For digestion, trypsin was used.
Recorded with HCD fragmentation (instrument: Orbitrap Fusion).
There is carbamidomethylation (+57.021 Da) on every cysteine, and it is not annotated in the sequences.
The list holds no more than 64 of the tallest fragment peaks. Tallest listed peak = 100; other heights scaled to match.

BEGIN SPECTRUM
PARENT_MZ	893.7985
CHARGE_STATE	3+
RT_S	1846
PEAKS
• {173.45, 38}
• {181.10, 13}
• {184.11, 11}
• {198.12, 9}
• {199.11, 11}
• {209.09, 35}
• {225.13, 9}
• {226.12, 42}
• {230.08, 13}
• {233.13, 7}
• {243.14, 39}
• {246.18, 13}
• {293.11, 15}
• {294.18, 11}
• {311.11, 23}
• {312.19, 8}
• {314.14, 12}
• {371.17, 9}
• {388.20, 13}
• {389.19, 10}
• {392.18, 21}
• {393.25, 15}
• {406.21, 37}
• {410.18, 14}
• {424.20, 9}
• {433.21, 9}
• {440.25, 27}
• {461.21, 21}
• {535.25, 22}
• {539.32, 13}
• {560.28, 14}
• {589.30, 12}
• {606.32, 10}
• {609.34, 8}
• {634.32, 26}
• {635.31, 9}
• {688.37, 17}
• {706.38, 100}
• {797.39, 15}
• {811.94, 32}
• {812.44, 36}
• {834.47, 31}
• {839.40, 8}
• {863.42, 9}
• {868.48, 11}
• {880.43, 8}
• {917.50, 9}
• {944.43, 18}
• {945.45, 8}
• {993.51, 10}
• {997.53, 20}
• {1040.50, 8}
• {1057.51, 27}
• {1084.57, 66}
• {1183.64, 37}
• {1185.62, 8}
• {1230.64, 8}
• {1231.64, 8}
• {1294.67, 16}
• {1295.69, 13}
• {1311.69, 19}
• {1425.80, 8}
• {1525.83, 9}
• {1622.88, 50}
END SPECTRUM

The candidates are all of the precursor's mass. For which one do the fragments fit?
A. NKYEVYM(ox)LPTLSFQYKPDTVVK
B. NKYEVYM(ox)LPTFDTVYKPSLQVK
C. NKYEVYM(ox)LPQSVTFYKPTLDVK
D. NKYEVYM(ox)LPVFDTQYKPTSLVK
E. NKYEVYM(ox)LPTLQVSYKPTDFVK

E

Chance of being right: 0.99
Annotation: 246.18 = y2, 393.25 = y3, 706.38 = y6, 834.47 = y7, 997.53 = y8, 1084.57 = y9, 1183.64 = y10, 1311.69 = y11, 1525.83 = y13, 1622.88 = y14, 811.94 = y14++, 868.48 = y15++, 243.14 = b2, 406.21 = b3, 535.25 = b4, 634.32 = b5, 797.39 = b6, 944.43 = b7, 1057.51 = b8, 688.37 = y6-H2O, 1294.67 = y11-NH3, 225.13 = b2-H2O, 226.12 = b2-NH3, 388.20 = b3-H2O, 181.10 = int. PT-H2O, 199.11 = int. PT, 293.11 = int. YE, 294.18 = int. LPT-H2O, 311.11 = int. YM(ox), 312.19 = int. LPT, 314.14 = int. PTD, 392.18 = int. YEV, 410.18 = int. VYM(ox), 440.25 = int. PTLQ, 539.32 = int. PTLQV, 812.44 = y14++ isotope